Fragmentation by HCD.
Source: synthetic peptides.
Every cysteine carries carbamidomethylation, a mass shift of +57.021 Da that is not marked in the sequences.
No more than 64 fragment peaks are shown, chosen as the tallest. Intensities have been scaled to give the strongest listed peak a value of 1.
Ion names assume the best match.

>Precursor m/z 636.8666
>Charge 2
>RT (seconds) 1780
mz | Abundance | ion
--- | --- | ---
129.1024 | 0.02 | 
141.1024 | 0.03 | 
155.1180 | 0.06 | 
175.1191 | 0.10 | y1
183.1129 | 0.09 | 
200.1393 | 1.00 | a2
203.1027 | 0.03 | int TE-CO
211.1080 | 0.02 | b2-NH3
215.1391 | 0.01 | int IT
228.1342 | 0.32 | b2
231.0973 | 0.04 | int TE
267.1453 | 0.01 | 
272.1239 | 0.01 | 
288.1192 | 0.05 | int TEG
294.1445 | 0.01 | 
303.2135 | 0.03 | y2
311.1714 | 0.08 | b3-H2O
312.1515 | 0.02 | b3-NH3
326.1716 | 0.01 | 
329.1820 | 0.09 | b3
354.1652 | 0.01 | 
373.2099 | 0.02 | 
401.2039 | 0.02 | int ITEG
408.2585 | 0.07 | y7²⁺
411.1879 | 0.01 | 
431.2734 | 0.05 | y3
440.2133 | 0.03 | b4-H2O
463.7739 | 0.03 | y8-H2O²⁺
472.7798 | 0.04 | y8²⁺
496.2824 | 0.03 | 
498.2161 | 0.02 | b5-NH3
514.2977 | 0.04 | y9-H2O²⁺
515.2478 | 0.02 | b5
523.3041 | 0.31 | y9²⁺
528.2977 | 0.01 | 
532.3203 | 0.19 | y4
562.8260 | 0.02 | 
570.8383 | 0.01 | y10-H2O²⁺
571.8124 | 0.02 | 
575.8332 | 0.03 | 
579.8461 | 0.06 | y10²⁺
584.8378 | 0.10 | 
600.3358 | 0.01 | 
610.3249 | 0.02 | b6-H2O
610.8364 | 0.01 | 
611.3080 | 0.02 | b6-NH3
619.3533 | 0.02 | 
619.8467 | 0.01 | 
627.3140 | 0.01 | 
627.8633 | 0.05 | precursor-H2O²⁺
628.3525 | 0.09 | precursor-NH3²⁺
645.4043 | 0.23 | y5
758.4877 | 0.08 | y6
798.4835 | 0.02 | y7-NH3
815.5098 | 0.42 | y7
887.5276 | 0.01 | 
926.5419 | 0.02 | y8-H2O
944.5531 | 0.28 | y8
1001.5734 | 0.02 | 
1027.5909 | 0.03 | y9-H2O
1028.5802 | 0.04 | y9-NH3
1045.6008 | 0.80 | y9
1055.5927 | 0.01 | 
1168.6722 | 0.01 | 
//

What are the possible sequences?
NITEGLLTQKR
Probability: 0.99

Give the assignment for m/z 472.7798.
The identity of the m/z 472.7798 peak is y8²⁺: the last 8 residues (EGLLTQKR), charge 2+.